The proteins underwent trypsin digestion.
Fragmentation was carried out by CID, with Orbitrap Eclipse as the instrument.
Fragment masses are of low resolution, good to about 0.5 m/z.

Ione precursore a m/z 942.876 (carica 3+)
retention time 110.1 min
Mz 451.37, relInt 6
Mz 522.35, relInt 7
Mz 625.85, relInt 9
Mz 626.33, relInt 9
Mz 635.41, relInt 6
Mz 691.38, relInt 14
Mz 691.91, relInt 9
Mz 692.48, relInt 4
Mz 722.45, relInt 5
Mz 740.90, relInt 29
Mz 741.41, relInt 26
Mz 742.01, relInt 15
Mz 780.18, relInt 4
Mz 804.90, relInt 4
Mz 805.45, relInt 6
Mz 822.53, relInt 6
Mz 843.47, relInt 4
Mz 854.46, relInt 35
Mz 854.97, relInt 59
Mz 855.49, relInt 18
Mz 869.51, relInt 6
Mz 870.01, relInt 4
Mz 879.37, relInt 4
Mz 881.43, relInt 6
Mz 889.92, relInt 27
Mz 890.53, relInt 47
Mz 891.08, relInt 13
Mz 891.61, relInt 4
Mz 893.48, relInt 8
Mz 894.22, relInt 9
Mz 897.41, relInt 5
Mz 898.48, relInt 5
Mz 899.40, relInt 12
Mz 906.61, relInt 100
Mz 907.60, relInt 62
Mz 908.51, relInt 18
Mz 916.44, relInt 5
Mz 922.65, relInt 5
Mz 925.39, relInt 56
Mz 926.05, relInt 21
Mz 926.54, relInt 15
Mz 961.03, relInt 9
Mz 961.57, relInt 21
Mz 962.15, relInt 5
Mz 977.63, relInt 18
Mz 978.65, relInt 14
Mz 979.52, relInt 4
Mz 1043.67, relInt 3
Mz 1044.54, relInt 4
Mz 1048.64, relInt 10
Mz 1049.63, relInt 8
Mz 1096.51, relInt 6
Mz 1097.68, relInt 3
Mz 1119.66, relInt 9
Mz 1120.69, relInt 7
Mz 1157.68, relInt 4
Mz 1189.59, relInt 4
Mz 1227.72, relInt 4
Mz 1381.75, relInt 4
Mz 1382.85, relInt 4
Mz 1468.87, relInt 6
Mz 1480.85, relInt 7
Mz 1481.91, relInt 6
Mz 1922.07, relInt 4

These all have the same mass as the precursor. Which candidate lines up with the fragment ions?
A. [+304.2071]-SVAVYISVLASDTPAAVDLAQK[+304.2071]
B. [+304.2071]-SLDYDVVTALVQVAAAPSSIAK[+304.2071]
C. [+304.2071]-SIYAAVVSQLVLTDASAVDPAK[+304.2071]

Answer: B

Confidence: very high
Annotated peaks: {"y1": 451.37, "y2": 522.35, "y3": 635.41, "b10^2+": 691.38, "y4": 722.45, "b11^2+": 740.90, "y13^2+": 780.18, "b12^2+": 804.90, "b13^2+": 854.97, "b14^2+": 889.92, "y6": 906.61, "y6 isotope": 907.60, "b15-18^2+": 916.44, "b15^2+": 925.39, "b16^2+": 961.03, "y7": 977.63, "y7 isotope": 978.65, "y8": 1048.64, "y8 isotope": 1049.63, "y9": 1119.66, "y9 isotope": 1120.69, "b10": 1381.75, "b10 isotope": 1382.85, "b11": 1480.85, "b11 isotope": 1481.91}